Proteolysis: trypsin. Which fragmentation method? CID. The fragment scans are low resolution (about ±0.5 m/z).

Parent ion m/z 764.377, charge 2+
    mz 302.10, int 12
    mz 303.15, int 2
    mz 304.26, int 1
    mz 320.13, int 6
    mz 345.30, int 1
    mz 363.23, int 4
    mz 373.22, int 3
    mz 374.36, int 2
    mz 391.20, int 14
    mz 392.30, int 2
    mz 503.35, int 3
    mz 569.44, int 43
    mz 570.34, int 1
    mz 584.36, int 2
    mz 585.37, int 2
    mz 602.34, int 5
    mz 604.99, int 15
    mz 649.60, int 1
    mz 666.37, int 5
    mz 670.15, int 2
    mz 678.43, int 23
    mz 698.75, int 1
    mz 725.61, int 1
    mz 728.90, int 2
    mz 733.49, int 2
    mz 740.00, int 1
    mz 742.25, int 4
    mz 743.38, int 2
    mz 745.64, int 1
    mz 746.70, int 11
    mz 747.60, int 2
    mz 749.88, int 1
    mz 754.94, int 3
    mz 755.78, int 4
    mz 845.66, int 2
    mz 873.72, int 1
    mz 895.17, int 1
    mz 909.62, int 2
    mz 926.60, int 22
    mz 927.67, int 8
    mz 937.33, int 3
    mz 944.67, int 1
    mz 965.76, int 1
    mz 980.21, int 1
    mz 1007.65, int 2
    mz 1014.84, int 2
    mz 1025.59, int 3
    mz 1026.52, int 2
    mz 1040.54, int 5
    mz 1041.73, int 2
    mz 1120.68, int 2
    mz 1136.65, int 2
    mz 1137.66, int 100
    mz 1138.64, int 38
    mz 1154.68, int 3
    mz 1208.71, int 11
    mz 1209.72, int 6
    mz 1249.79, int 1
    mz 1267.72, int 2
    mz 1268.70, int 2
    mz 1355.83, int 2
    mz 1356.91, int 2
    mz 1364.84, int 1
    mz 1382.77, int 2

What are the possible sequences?
ATFAPNPYYELNK
Estimated confidence: secure

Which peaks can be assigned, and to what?
1137.66: y9, 569.44: y9++, 1138.64: y9 iso1, 678.43: y11++, 926.60: y7, 604.99: y10++, 391.20: b4, 302.10: b3-H2O, 1208.71: y10, 927.67: y7 iso1, 1209.72: y10 iso1, 320.13: b3, 666.37: y5, 602.34: b6, 1040.54: y8, 363.23: a4, 1025.59: b9, 503.35: y4, 1154.68: b10, 373.22: b4-H2O, 728.90: y12++, 1136.65: b10-H2O, 1355.83: y11, 1267.72: b11, 909.62: y7-NH3, 392.30: b4 iso1, 1356.91: y11 iso1, 1026.52: b9 iso1, 1268.70: b11 iso1, 1041.73: y8 iso1

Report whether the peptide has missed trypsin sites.
The peptide contains none.

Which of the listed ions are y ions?
y4, y5, y7, y8, y9, y10, y11 and y12.